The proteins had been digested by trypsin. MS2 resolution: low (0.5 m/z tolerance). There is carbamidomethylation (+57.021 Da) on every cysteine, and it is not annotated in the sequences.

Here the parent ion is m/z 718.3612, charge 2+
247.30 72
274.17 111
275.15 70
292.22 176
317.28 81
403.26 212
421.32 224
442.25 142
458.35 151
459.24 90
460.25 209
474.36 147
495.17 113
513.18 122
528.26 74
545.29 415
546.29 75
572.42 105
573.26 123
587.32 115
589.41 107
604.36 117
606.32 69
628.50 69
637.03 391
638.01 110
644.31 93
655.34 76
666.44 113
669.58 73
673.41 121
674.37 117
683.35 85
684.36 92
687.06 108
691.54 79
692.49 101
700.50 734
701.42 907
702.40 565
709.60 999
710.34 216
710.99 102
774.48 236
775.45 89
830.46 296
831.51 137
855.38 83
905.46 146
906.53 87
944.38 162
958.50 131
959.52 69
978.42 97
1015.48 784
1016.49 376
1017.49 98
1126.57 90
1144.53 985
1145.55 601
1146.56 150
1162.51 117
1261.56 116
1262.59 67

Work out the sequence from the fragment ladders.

Precursor: m/z 718.3612; charge: 2+; neutral mass: 1434.708 Da.

The y series goes from the C-terminus, and its starting value is water plus a proton (19.018):
y 458.35: +439.33 = a gap (residues unknown)
y 587.32: +128.97 = E
y 701.42: +114.10 = N
y 830.46: +129.04 = E
y 958.50: +128.04 = K/Q
y 1015.48: +56.98 = G
y 1144.53: +129.05 = E
Gap from the last y ion to MH+: 291.19 = possibly C(+57.02) + M, or K/Q + Y (order not shown)

b-ion series, N-terminus onward, starting at 1.007 (a proton):
b2 292.22: +291.21 = possibly C(+57.02) + M, or K/Q + Y (order not shown)
b3 421.32: +129.10 = E
b5 606.32: +185.00 = possibly A + N, or G + K/Q (order not shown)
b 978.42: +372.10 = maybe W + W
b 1162.51: +184.09 = possibly A + L/I, or P + S (order not shown)
b 1261.56: +99.05 = V
Beyond the last b ion, up to the whole peptide (MH+, less water): 156.14 = R

What the steps support is (291.21 Da)EG(K/Q)ENE(184.09 Da)VR; they leave the rest open.

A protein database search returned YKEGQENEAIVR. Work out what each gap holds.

291.21 Da is YK, whose residues add up to 291.158.
184.09 Da is AI, whose residues add up to 184.121.
Its calculated mass is 1434.710 Da, and the precursor gives 1434.708.

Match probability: 99%
Identified fragments: 274.17 y2 or b2-18 | 292.22 b2 | 403.26 b3-18 | 421.32 b3 | 458.35 y4 | 460.25 b4-18 | 587.32 y5 | 606.32 b5 | 637.03 y11^2+ | 684.36 y6-17 | 701.42 y6 | 709.60 precursor-18^2+ | 830.46 y7 | 831.51 y7 13C | 958.50 y8 | 959.52 y8 13C | 978.42 b8 | 1015.48 y9 | 1016.49 y9 13C | 1126.57 y10-18 | 1144.53 y10 | 1145.55 y10 13C | 1162.51 b10 | 1261.56 b11 | 1262.59 b11 13C